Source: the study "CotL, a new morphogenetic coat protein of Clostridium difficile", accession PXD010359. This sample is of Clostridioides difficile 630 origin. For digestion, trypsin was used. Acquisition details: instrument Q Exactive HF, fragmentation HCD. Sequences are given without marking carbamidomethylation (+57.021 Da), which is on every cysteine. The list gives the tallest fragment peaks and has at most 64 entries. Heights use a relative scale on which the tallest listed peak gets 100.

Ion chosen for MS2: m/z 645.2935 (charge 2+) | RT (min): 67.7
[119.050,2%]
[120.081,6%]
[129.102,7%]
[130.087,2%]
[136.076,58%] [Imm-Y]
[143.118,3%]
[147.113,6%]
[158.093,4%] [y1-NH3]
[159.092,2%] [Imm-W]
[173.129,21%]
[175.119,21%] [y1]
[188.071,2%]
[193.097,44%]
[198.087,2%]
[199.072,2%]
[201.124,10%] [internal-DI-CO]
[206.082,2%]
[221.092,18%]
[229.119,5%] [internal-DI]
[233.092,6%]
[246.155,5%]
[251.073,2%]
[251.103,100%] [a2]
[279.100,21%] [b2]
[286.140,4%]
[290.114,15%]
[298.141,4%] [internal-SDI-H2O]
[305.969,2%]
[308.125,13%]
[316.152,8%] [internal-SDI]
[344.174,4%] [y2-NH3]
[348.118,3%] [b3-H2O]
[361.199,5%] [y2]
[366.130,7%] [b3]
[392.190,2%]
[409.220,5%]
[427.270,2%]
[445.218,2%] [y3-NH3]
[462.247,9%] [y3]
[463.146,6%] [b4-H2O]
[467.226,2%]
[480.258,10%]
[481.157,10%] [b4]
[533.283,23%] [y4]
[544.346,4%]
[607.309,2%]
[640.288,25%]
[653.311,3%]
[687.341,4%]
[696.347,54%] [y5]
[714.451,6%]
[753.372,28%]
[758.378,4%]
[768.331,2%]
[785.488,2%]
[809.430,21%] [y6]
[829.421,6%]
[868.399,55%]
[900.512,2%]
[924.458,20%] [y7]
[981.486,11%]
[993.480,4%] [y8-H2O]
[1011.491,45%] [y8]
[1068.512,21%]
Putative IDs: {"DYSDIYATWR": "99%"}
Formula: C59H80N14O19
Share of listed intensity explained: 55%
Bond coverage: 8 of 9
Protein: Phosphoglycerate mutase (CD630_18140, Q187C3)
Taxon: Clostridioides difficile
Observed mass: 1288.572 Da
Order not shown by the fragments: D1-Y2
Probable second peptide in the scan: GYSIDLCAYAR (2+), giving 221.092 b2 | 246.155 y2 | 308.125 b3 | 409.220 y3 | 480.258 y4 | 640.288 y5 | 753.372 y6 | 868.399 y7 | 981.486 y8 | 1068.512 y9